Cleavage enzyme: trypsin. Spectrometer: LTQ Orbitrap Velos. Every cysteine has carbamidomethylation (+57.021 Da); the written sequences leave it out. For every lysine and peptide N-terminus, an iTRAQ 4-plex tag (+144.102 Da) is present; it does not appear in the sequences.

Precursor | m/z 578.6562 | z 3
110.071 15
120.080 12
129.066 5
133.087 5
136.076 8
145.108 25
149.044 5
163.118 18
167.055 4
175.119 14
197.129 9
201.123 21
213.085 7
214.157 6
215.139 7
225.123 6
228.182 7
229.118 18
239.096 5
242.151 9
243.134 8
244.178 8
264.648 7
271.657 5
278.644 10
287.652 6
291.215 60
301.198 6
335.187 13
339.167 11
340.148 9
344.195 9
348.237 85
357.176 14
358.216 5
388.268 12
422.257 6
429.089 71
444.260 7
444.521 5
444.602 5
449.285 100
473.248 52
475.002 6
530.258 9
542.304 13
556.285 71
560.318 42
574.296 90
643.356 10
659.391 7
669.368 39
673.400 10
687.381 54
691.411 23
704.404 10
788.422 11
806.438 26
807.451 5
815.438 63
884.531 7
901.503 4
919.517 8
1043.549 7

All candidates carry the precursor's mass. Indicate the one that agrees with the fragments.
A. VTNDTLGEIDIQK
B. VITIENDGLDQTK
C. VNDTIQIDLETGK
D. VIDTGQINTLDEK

Result: C, VNDTIQIDLETGK. b and y ions that find a matching peak: 4 for A, 2 for B, 12 for C and 2 for D.

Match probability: 0.99
Fragment matches: 291.215 -> y1 | 348.237 -> y2 | 449.285 -> y3 | 691.411 -> y5 | 806.438 -> y6 | 919.517 -> y7 | 244.178 -> b1 | 473.248 -> b3 | 574.296 -> b4 | 687.381 -> b5 | 815.438 -> b6 | 1043.549 -> b8 | 560.318 -> y4-H2O | 673.400 -> y5-H2O | 788.422 -> y6-H2O | 901.503 -> y7-H2O | 556.285 -> b4-H2O | 669.368 -> b5-H2O | 659.391 -> a5 | 197.129 -> int. TI-H2O | 201.123 -> int. ID-CO | 214.157 -> int. IQ-CO | 215.139 -> int. TI | 225.123 -> int. LE-H2O | 229.118 -> int. ID | 242.151 -> int. IQ | 243.134 -> int. LE | 357.176 -> int. QID | 145.108 -> cleaved tag | 807.451 -> y6 isotope